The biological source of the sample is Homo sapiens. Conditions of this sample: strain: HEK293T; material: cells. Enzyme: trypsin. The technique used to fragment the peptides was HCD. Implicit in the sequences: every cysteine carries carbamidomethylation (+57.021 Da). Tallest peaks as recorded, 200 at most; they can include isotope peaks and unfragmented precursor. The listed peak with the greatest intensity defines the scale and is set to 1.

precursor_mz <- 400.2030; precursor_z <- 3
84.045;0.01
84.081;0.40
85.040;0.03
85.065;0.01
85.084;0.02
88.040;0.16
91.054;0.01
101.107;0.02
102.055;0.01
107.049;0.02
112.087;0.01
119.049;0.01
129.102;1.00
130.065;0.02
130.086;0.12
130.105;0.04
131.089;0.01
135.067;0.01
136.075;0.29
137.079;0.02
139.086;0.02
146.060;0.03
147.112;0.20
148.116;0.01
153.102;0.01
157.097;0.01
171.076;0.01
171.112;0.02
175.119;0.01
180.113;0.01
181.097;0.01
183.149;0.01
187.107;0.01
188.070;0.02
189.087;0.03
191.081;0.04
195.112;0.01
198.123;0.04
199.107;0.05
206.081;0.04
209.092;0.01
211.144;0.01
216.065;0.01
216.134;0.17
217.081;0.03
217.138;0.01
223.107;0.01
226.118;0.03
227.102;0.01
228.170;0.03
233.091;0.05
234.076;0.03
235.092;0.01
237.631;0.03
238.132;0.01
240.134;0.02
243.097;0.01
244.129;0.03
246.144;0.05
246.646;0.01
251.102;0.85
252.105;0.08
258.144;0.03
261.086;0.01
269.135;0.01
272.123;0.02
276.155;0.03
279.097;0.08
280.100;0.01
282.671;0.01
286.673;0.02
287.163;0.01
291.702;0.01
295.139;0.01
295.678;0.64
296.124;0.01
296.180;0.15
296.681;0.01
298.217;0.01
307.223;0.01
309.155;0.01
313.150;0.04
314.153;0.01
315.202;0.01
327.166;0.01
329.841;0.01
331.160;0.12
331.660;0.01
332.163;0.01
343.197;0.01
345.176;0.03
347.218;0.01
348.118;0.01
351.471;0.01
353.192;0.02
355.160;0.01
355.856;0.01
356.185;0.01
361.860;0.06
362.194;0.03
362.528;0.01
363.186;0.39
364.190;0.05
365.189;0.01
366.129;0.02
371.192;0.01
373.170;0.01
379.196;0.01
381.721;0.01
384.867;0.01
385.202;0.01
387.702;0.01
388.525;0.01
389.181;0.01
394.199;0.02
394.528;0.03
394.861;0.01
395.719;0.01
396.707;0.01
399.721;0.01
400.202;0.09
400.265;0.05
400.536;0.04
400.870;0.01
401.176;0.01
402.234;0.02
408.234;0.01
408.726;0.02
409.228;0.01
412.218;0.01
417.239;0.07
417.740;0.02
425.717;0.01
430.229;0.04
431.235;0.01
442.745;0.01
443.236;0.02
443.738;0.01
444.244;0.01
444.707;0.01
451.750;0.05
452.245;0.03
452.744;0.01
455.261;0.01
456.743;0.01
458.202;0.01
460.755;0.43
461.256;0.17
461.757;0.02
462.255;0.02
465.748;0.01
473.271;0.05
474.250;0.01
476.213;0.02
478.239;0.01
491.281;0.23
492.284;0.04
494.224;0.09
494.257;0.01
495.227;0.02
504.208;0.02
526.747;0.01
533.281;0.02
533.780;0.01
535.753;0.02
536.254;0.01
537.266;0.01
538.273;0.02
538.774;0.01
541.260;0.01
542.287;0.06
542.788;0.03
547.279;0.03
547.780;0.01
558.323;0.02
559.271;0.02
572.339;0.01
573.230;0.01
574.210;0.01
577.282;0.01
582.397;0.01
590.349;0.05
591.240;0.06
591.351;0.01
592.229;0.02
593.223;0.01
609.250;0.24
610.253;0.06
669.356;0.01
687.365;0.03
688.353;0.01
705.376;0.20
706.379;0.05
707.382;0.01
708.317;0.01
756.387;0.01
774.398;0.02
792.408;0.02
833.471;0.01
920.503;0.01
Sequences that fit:
1) DYSKDVKSEK	99%
Precursor mass error: -0.5 ppm | Matched intensity: 86% | Taxon: Homo sapiens
Identified fragments: 84.045 is imm. E-H2O; 84.081 is imm. K-NH3; 85.084 is imm. K-NH3 isotope; 88.040 is a1; 101.107 is imm. K; 102.055 is imm. E; 129.102 is y1-H2O; 130.086 is y1-NH3; 130.105 is y1-H2O isotope; 131.089 is y1-NH3 isotope; 136.075 is imm. Y; 137.079 is imm. Y isotope; 147.112 is y1; 148.116 is y1 isotope; 189.087 is int(SE-CO); 198.123 is int(SK-H2O); 216.134 is int(SK); 217.081 is int(SE); 217.138 is int(SK) isotope; 228.170 is int(VK); 237.631 is y4-NH3++; 238.132 is y4-NH3++ isotope; 244.129 is int(KD); 246.144 is y4++; 246.646 is y4++ isotope; 251.102 is a2; 252.105 is a2 isotope; 258.144 is y2-H2O; 261.086 is b2-H2O; 276.155 is y2; 279.097 is b2; 280.100 is b2 isotope; 286.673 is y5-H2O++; 287.163 is y5-NH3++; 295.678 is y5++; 296.124 is b5-H2O++; 296.180 is y5++ isotope; 296.681 is y5++ 2nd isotope; 313.150 is int(SKD-H2O); 314.153 is int(SKD-H2O) isotope; 315.202 is int(VKS); 331.160 is int(SKD); 332.163 is int(SKD) isotope; 343.197 is int(KDV); 345.176 is y3-H2O; 348.118 is b3-H2O; 353.192 is y6++; 361.860 is y9+++; 362.194 is y9+++ isotope; 362.528 is y9+++ 2nd isotope; 363.186 is y3; 364.190 is y3 isotope; 366.129 is b3; 379.196 is int(YSK); 394.199 is precursor-H2O+++; 394.528 is precursor-NH3+++; 394.861 is precursor-NH3+++ isotope; 400.202 is precursor+++; 400.536 is precursor+++ isotope; 400.870 is precursor+++ 2nd isotope; 408.234 is y7-H2O++; 408.726 is y7-NH3++; 409.228 is y7-NH3++ isotope; 417.239 is y7++; 417.740 is y7++ isotope; 430.229 is int(SKDV); 431.235 is int(SKDV) isotope; 444.244 is int(VKSE); 451.750 is y8-H2O++; 452.245 is y8-NH3++; 452.744 is y8-NH3++ isotope; 460.755 is y8++; 461.256 is y8++ isotope; 461.757 is y8++ 2nd isotope; 462.255 is y8++ 3rd isotope; 473.271 is y4-H2O; 474.250 is y4-NH3; 476.213 is b4-H2O; 491.281 is y4; 492.284 is y4 isotope; 494.224 is b4; 495.227 is b4 isotope; 526.747 is b9++; 533.281 is y9-H2O++; 533.780 is y9-H2O++ isotope; 542.287 is y9++; 542.788 is y9++ isotope; 572.339 is y5-H2O; 590.349 is y5; 591.240 is b5-H2O; 591.351 is y5 isotope; 592.229 is b5-NH3; 609.250 is b5; 610.253 is b5 isotope; 687.365 is y6-H2O; 688.353 is y6-NH3; 705.376 is y6; 706.379 is y6 isotope; 707.382 is y6 2nd isotope; 708.317 is b6; 833.471 is y7; 920.503 is y8